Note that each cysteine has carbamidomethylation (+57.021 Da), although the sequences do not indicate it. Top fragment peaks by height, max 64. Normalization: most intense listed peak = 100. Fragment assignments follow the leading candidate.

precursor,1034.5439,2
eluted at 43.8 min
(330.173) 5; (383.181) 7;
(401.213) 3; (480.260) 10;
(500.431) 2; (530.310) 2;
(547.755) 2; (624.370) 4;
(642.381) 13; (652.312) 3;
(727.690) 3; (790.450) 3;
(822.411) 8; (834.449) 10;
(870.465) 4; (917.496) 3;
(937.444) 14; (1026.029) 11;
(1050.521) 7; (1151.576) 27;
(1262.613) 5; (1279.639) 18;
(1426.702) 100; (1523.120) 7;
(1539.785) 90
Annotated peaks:
480.260  y4
822.411  y7
937.444  y8
1050.521  y9
1151.576  y10
1279.639  y11
1426.702  y12
1539.785  y13
834.449  y14++
642.381  b6
917.496  b8
1262.613  y11-NH3
624.370  b6-H2O
1026.029  precursor-NH3++
Putative peptide: DLTAKLFQTIDNLDYAAR
Chance of being right: 99%
Mods: none
Molecular formula: C92H146N24O30
Matched intensity: 88%
Cleavages seen: 9 of 17
Residues the ladder does not order: D1-A4, N12-D14, Y15-R18

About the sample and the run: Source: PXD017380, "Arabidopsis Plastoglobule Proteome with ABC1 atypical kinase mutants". Material from Arabidopsis thaliana was analysed. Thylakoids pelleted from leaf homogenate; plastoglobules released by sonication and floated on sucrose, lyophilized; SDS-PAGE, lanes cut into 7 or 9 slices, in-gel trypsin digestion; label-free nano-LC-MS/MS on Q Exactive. Conditions of this sample: strain: Col-0; time: 2.5 weeks growth; medium: soil, 16 hour photoperiod. Proteins were subjected to digestion with trypsin. Mass spectrometer: Q Exactive.